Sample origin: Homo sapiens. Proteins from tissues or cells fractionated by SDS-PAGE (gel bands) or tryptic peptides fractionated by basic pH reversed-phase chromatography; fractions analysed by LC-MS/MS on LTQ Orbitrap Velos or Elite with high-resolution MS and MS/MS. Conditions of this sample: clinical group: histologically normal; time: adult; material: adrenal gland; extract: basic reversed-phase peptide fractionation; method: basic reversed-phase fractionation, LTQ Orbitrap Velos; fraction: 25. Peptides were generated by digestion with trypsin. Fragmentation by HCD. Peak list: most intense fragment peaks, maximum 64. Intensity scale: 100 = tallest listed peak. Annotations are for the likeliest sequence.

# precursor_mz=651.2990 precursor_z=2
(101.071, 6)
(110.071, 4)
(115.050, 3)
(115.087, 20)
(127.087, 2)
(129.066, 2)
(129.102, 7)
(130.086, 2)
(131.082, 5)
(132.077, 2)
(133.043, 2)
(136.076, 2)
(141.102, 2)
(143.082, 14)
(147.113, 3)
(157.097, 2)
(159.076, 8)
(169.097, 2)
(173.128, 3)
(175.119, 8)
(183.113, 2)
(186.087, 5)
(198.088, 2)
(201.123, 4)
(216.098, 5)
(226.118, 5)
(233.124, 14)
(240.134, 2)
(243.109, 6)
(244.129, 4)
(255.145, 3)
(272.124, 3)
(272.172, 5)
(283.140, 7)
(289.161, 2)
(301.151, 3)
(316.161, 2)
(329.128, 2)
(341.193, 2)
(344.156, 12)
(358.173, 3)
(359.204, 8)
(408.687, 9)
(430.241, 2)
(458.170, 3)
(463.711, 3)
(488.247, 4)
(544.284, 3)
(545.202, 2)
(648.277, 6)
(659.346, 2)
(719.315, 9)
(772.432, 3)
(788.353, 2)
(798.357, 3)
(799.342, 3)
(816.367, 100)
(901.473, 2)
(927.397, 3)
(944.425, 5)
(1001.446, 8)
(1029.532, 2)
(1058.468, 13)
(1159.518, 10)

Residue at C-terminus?
Arginine, i.e. R.

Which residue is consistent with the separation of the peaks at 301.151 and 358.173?
A gap of 57.022 fits glycine (G), residue mass 57.021.

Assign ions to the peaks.
175.119 y1 +R
272.172 y2 +P
359.204 y3 +S
488.247 y4 +E
648.277 y5 +C(cam)
719.315 y6 +A
816.367 y7 +P
408.687 y7++
944.425 y8 +Q
1001.446 y9 +G
1058.468 y10 +G
1159.518 y11 +T
143.082 b1 +(carb)-V
244.129 b2 +T
301.151 b3 +G
358.173 b4 +G
255.145 y2-NH3
341.193 y3-H2O
798.357 y7-H2O
799.342 y7-NH3
927.397 y8-NH3
463.711 y8-H2O++
226.118 b2-H2O
283.140 b3-H2O
115.087 a1
115.050 internal GG
131.082 internal TG-CO
141.102 internal PA-CO
159.076 internal TG
169.097 internal PA
186.087 internal GQ
198.088 internal TGG-H2O
216.098 internal TGG
243.109 internal GGQ
329.128 internal PAC(cam)
344.156 internal TGGQ
458.170 internal PAC(cam)E
545.202 internal PAC(cam)ES
101.071 imm. Q
133.043 imm. C(cam)

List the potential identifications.
  (carb)-VTGGQPAC(cam)ESPR [99%]

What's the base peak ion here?
The peak at m/z 816.367 comes from y7, that is, the last 7 residues (PACESPR), charge 1+.

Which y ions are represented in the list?
y1, y2, y3, y4, y5, y6, y7, y8, y9, y10 and y11.

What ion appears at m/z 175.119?
m/z 175.119 is y1: the last residue (R), charge 1+.

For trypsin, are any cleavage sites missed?
The peptide contains none.